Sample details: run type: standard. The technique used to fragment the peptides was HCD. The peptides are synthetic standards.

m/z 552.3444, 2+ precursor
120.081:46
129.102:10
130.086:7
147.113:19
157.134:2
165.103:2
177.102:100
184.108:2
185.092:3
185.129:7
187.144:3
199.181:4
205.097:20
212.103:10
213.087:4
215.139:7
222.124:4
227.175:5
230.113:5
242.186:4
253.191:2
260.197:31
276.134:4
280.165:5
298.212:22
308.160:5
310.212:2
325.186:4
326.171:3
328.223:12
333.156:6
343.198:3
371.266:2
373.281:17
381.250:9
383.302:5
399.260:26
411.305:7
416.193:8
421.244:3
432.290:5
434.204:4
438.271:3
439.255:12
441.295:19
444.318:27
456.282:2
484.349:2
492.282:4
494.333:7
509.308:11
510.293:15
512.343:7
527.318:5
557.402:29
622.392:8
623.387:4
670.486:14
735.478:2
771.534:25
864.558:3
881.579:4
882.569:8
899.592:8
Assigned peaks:
F immonium: 120.081
y(1)-H2O+: 129.102
y(1)-NH3+: 130.086
y(1)+: 147.113
internal LA-CO: 157.134
a(2)+: 177.102
internal LA: 185.129
internal TI-CO: 187.144
internal IL-CO: 199.181
b(2)+: 205.097
internal QT-H2O: 212.103
internal TI: 215.139
internal IL: 227.175
internal QT: 230.113
y(2)-H2O+: 242.186
y(2)+: 260.197
internal FQ: 276.134
internal ILA: 298.212
internal TIL-H2O: 310.212
internal QTI-H2O: 325.186
internal TIL: 328.223
b(3)+: 333.156
internal QTI: 343.198
y(3)+: 373.281
internal TILA: 399.260
b(4)-H2O+: 416.193
b(4)+: 434.204
y(8)-H2O++: 441.295
y(4)+: 444.318
internal QTIL: 456.282
y(5)+: 557.402
y(6)+: 670.486
y(7)+: 771.534
y(8)-H2O+: 881.579
y(8)-NH3+: 882.569
y(8)+: 899.592
Candidate: GFQTILAILK [0.99]
Modifications: none; Monoisotopic mass: 1102.6750 Da; Matched intensity: 79%; Bond coverage: 8 of 9; Observed mass: 1102.674 Da; Residues the ladder does not order: G1-F2